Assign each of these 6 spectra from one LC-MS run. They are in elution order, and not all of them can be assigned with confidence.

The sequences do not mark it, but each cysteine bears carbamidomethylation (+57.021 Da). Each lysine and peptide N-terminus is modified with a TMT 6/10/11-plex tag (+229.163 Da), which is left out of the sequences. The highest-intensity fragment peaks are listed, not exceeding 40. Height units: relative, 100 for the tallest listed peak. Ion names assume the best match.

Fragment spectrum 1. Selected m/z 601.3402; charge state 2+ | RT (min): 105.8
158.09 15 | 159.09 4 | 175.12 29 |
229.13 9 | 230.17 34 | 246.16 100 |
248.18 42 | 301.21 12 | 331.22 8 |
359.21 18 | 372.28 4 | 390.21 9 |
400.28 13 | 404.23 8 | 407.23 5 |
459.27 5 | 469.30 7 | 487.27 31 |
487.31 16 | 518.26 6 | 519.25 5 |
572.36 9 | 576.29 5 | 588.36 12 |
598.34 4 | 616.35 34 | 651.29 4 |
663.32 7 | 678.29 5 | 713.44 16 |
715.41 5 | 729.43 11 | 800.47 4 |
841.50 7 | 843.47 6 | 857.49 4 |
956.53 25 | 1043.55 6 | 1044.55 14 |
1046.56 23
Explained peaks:
m/z 158.09: y_1-NH3
m/z 175.12: y_1
m/z 229.13: y_2-NH3
m/z 230.17: intact tag
m/z 246.16: y_2
m/z 331.22: a_1
m/z 359.21: b_1
m/z 487.31: y_4
m/z 598.34: y_5-H2O
m/z 616.35: y_5
m/z 729.43: y_6
m/z 843.47: y_7
m/z 956.53: b_6
Candidates:
* ENLELQAR (prob. 90%)

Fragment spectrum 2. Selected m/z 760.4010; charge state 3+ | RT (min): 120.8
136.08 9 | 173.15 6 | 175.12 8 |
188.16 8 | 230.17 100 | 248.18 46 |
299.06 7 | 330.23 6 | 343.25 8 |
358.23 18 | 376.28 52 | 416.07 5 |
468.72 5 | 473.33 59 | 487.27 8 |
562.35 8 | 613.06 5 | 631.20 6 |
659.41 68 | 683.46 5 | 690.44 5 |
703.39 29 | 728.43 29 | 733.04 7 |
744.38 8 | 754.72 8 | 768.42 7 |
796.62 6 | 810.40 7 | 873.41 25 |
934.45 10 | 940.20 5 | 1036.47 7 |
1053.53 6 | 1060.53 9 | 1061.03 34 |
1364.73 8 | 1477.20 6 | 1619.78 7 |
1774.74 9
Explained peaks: no assignments
Candidates: none found

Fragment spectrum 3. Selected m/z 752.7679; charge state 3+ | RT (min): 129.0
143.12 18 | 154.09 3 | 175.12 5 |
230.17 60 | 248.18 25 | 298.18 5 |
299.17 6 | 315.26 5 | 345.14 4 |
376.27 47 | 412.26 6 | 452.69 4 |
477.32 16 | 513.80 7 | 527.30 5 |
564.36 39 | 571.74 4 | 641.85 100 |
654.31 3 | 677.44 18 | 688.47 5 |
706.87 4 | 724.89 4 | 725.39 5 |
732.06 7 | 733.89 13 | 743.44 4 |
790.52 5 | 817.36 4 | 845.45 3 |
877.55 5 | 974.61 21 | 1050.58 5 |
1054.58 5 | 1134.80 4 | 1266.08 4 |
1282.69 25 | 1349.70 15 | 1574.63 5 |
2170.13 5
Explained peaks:
m/z 230.17: intact tag
m/z 298.18: PSL internal
m/z 376.27: y_1
m/z 477.32: y_2
m/z 564.36: y_3
m/z 641.85: b_11 2+
m/z 677.44: y_4
m/z 724.89: b_13-H2O 2+
m/z 725.39: b_13-H2O 2+ isotope
m/z 733.89: b_13 2+
m/z 790.52: y_5
m/z 877.55: y_6
m/z 974.61: y_7
m/z 1054.58: b_9
m/z 1282.69: b_11
Candidates:
* GGPRPVSSSIDPSLLSTK (prob. 90%)

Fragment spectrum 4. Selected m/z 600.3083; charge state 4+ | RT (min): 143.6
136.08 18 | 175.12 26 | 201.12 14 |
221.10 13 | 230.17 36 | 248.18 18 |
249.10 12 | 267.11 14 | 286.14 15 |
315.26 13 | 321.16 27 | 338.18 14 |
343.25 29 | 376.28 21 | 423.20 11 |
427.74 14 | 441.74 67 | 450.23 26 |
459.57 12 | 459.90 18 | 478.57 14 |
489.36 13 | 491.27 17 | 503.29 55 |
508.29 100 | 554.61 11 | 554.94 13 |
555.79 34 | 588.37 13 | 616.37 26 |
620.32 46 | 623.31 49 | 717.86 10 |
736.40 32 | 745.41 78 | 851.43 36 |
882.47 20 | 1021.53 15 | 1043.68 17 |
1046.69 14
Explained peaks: no assignments
Candidates: unassigned

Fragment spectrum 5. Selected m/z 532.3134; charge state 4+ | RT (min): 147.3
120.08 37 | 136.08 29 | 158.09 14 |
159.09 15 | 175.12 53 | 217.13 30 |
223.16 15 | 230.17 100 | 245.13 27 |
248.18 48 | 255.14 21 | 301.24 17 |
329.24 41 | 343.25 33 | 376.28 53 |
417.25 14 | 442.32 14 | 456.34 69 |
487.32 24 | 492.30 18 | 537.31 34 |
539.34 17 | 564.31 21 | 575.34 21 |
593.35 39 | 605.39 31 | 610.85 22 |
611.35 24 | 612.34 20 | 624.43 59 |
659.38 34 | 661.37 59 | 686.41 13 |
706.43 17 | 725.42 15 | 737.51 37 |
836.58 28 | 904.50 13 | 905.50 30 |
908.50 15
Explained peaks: no assignments
Candidates: unassigned

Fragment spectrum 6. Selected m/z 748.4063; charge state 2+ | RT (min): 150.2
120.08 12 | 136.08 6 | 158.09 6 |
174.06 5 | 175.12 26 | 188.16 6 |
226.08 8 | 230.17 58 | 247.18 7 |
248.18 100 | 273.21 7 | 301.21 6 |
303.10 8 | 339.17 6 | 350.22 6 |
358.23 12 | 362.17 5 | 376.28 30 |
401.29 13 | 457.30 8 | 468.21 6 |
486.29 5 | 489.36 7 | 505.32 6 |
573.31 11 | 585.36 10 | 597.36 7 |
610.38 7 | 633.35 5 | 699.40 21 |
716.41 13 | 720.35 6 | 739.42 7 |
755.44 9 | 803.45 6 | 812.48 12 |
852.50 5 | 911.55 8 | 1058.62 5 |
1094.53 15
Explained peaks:
m/z 120.08: Imm-F
m/z 136.08: Imm-Y
m/z 158.09: y_1-NH3
m/z 175.12: y_1
m/z 230.17: intact tag
m/z 273.21: a_1
m/z 301.21: b_1
m/z 358.23: b_2
m/z 486.29: b_4
m/z 633.35: b_5
Candidates:
* AGGAFDPYTLVR (prob. 70%)

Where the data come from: Species sampled: Homo sapiens. Sample conditions: material: lung tissue; clinical group: never-smoker lung adenocarcinoma without EGFR or ALK alteration; extract: tryptic peptides, high-pH reversed-phase fraction, global proteome; fraction: 3. Protease for the digest: trypsin. Measured on Q Exactive (HCD).